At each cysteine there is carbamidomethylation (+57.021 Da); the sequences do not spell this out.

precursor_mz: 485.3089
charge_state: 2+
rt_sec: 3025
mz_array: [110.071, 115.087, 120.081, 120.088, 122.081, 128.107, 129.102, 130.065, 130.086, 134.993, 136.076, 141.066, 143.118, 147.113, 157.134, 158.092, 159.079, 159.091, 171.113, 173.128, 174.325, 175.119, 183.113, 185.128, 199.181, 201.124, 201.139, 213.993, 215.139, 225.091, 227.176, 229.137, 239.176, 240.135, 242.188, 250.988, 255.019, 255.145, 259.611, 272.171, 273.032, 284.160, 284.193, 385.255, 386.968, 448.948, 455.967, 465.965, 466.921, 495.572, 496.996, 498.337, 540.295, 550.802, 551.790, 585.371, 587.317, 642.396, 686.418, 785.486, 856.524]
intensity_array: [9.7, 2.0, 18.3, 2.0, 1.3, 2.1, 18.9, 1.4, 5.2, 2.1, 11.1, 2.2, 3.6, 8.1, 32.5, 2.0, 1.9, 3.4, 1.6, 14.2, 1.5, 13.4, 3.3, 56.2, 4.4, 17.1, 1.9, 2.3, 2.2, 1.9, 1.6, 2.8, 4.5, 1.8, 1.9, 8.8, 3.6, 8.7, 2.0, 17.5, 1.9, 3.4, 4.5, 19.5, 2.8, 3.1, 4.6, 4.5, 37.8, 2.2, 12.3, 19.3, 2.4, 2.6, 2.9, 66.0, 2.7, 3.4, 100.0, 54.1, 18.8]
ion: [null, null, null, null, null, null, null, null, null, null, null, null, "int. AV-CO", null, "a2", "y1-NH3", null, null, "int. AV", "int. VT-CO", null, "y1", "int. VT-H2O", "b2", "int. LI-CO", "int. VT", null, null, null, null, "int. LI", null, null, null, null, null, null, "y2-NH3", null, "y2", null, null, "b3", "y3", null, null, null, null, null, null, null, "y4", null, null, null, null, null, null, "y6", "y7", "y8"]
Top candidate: LAVTSLIPR
Reliability: 0.99
Mods: none
Chemical formula: C44H80N12O12
Theoretical neutral mass: 968.6019 Da
Measured neutral mass: 968.603 Da

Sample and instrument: The sample was sourced from Homo sapiens. Enzyme: trypsin. The experiment used HCD for fragmentation.